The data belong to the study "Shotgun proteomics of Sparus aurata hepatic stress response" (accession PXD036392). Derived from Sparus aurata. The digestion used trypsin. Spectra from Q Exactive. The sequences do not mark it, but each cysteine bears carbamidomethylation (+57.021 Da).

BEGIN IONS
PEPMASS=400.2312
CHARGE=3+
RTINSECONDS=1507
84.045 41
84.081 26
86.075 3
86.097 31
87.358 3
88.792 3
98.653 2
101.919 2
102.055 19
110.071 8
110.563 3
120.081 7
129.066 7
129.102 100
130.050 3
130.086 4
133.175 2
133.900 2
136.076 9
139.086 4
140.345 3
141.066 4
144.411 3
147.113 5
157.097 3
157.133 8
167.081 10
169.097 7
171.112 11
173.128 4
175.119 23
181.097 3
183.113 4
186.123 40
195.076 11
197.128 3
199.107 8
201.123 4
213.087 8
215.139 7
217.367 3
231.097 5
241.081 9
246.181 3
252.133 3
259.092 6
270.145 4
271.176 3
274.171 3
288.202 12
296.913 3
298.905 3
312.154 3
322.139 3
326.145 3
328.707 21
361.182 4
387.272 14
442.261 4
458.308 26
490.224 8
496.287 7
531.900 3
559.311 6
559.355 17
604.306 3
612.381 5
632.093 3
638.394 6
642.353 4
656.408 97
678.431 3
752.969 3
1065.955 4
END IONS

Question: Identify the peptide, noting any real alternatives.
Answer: EEVGKPTAVIR 99%

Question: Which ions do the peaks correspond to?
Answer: Imm-E-H2O at 84.045, Imm-K-NH3 at 84.081, Imm-L/I at 86.097, a1 at 102.055, y1 at 175.119, a2 at 231.097, b2-H2O at 241.081, internal-PTA-H2O at 252.133, b2 at 259.092, internal-PTA at 270.145, y2-NH3 at 271.176, y2 at 288.202, b6-NH3++ at 312.154, y6++ at 328.707, y3 at 387.272, y4 at 458.308, y5 at 559.355, y6-H2O at 638.394, y6 at 656.408

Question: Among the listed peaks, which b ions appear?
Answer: b2.

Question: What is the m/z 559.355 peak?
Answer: The peak at m/z 559.355 comes from y5, that is, the last 5 residues (TAVIR), charge 1+.